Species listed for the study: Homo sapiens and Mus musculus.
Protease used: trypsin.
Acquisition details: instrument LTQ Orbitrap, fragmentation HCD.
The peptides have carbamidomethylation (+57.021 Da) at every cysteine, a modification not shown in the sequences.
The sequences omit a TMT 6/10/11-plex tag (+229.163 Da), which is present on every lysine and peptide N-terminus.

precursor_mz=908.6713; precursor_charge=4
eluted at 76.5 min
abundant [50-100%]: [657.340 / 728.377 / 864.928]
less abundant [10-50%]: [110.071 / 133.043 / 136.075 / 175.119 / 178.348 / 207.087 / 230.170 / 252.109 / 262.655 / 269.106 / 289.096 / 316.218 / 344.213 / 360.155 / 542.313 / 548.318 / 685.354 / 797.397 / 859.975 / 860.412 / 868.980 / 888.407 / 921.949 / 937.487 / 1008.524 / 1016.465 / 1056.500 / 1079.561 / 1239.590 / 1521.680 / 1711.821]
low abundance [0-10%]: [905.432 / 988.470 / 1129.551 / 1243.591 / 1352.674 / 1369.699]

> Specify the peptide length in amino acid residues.
28 residues.

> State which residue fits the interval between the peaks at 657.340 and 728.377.
gap=71.037; residue=alanine (A); residue mass=71.037

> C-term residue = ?
Arginine [R].

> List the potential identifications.
NPTDACQLNYDMHNPFDICAASYRPIYR
Match confidence: 99%

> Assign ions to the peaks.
{"imm(H)": 110.071, "imm(C(cam))": 133.043, "imm(Y)": 136.075, "y1": 175.119, "tag ion": 230.170, "internal-HN": 252.109, "internal-MH": 269.106, "internal-CQ": 289.096, "a1": 316.218, "b1": 344.213, "internal-PFD": 360.155, "b3": 542.313, "y4": 548.318, "b4": 657.340, "y11²⁺": 685.354, "b5": 728.377, "a6": 860.412, "y14²⁺": 864.928, "b6": 888.407, "y15²⁺": 921.949, "y7-NH3": 937.487, "a7": 988.470, "y8-NH3": 1008.524, "b7": 1016.465, "y9-NH3": 1079.561, "b8": 1129.551, "y10-NH3": 1239.590, "b9": 1243.591, "y11-NH3": 1352.674, "y11": 1369.699, "b11": 1521.680, "y14-NH3": 1711.821}